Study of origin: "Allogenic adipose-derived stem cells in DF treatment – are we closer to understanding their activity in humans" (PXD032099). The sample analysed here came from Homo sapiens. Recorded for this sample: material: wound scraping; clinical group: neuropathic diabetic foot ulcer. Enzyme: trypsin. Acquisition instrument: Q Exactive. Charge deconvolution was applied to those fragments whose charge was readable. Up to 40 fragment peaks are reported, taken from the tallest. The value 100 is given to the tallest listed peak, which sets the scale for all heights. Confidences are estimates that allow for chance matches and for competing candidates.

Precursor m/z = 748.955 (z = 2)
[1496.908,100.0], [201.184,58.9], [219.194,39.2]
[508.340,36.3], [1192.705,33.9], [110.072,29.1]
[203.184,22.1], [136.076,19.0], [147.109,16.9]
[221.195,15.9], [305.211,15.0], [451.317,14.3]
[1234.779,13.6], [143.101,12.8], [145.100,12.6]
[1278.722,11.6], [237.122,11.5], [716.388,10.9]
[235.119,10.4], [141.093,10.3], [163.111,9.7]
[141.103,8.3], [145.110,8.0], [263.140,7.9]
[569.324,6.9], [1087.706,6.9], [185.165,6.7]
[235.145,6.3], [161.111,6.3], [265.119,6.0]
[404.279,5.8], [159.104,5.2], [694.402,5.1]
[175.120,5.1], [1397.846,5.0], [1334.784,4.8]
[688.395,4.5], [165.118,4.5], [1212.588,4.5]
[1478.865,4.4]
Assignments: y1 (451.317), y2 (508.340), y4 (1087.706), y5 (1234.779), y6 (1397.846), b2 (263.140), a2 (235.145), prec (1496.908), immonium Y (136.076), tag ion (305.211)
Candidate: VYFFK[iTRAQ8plex]GK[iTRAQ8plex] (confidence 0.99)
Elemental formula: C60[13C]14H113N15[15N]2O15
Monoisotopic mass: 1495.9012 Da
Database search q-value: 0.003
Observed mass: 1495.895 Da